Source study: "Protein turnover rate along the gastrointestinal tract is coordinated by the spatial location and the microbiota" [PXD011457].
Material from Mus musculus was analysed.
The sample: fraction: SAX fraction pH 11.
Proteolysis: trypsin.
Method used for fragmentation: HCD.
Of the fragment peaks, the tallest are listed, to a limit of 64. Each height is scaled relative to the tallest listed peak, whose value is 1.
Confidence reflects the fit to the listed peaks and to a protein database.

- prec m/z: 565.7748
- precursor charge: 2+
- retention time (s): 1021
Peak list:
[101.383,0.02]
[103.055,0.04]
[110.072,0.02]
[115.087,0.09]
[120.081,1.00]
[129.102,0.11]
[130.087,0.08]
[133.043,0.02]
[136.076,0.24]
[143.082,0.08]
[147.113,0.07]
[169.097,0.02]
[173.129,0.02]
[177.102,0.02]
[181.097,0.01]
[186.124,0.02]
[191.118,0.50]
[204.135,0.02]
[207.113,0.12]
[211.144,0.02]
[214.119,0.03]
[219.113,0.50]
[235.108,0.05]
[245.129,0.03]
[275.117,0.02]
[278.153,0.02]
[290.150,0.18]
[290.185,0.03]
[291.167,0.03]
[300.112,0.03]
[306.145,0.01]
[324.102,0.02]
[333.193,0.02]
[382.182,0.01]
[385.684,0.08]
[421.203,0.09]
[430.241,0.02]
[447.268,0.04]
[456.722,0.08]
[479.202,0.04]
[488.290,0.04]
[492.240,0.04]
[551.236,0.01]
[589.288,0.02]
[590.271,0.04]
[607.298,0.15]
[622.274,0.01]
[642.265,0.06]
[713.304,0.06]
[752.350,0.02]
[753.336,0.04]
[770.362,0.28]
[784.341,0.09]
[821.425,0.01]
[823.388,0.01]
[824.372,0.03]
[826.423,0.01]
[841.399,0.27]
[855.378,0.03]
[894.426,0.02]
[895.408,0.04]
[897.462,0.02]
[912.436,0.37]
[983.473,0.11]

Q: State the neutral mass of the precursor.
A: 1129.535 Da; that is (m/z − 1.00728) times 2.

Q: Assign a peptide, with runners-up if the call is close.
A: FAAAYC(cam)RSGK
Assignment confidence: confident
Close rivals: n/a

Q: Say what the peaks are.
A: 147.113 is y1; 204.135 is y2; 291.167 is y3; 447.268 is y4; 607.298 is y5; 770.362 is y6; 385.684 is y6(2+); 841.399 is y7; 421.203 is y7(2+); 912.436 is y8; 456.722 is y8(2+); 983.473 is y9; 492.240 is y9(2+); 219.113 is b2; 290.150 is b3; 129.102 is y1-18; 130.087 is y1-17; 186.124 is y2-18; 430.241 is y4-17; 589.288 is y5-18; 590.271 is y5-17; 752.350 is y6-18; 753.336 is y6-17; 823.388 is y7-18; 824.372 is y7-17; 894.426 is y8-18; 895.408 is y8-17; 191.118 is a2; 115.087 is AA-28 internal; 143.082 is AA internal; 207.113 is AY-28 internal; 214.119 is AAA internal; 235.108 is AY internal; 306.145 is AAY internal; 324.102 is YC(cam) internal; 551.236 is AYC(cam)R internal; 120.081 is imm. F; 133.043 is imm. C(cam); 136.076 is imm. Y

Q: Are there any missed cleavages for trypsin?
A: 1, on the C-terminal side of R7.

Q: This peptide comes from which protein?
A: Pyruvate dehydrogenase E1 component subunit alpha, somatic form, mitochondrial (Pdha1, P35486), residues 268 to 277.